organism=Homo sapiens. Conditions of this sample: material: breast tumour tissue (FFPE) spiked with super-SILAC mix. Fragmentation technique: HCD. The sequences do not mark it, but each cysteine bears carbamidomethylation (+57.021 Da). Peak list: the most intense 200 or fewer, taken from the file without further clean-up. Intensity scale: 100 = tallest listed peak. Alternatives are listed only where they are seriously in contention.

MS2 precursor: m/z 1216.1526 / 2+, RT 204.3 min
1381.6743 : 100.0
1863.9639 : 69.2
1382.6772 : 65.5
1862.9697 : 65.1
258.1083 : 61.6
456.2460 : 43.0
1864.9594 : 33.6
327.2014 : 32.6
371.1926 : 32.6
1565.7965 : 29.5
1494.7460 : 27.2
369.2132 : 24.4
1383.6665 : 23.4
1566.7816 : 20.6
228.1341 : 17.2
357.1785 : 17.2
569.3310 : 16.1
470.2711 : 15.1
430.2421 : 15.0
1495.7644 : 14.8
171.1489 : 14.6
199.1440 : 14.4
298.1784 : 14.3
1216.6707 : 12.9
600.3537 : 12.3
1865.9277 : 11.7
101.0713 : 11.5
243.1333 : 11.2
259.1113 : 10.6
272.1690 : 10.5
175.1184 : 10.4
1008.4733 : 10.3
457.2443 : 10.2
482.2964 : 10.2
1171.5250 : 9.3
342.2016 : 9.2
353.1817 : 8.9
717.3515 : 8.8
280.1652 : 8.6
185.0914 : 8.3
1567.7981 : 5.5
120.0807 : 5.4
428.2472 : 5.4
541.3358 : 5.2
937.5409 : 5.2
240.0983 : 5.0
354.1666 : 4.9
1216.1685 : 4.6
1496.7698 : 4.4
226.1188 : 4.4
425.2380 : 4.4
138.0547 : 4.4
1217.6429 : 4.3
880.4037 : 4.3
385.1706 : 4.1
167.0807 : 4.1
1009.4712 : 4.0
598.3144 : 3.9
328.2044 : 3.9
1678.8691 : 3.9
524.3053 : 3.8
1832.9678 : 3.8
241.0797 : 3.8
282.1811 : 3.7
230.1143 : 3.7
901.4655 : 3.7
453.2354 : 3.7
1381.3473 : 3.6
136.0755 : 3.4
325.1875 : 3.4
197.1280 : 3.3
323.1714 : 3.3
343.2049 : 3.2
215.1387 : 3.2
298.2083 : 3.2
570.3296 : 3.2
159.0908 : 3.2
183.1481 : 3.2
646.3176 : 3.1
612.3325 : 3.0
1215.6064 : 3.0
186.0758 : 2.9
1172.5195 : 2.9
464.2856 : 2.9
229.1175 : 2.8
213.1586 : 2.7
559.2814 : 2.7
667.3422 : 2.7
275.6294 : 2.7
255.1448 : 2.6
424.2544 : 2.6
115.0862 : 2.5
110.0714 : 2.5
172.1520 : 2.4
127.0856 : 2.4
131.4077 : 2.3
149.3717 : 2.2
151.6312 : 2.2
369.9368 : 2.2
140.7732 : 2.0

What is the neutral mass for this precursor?
Taking the proton mass 1.00728 off the m/z and then multiplying by 2 gives 2430.291 Da.

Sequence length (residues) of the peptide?
The peptide is 22 residues long.

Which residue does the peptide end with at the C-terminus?
R, arginine.

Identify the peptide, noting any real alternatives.
* VVQELPSLALPLYQYASESAPR (prob. 99%)

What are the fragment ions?
Q immonium 101.0713; Y immonium 136.0755; int(PS-H2O) 167.0807; a2 171.1489; a2 13C 172.1520; y1 175.1184; int(PS) 185.0914; b2 199.1440; int(EL-CO) 215.1387; int(VQ) 228.1341; int(QE-CO) 230.1143; int(QE-H2O) 240.0983; int(EL) 243.1333; y2-NH3 255.1448; int(QE) 258.1083; int(QE) 13C 259.1113; y2 272.1690; int(LPS-H2O) 280.1652; int(ALP) 282.1811; int(LPS) 298.1784; b3 327.2014; b3 13C 328.2044; int(QEL-H2O) 353.1817; int(VQE) 357.1785; int(PSLA) 369.2132; int(QEL) 371.1926; int(ESAP) 385.1706; a4 428.2472; y4 430.2421; b4 456.2460; int(PSLAL) 482.2964; a5 541.3358; y5 559.2814; b5 569.3310; b5 13C 570.3296; y6 646.3176; y7 717.3515; y8 880.4037; b9 937.5409; y9 1008.4733; y9 13C 1009.4712; y10 1171.5250; y10 13C 1172.5195; y12 1381.6743; y12 13C 1382.6772; y13 1494.7460; y14 1565.7965; y15 1678.8691; y17 1862.9697; y17 13C 1863.9639; y17 13C2 1864.9594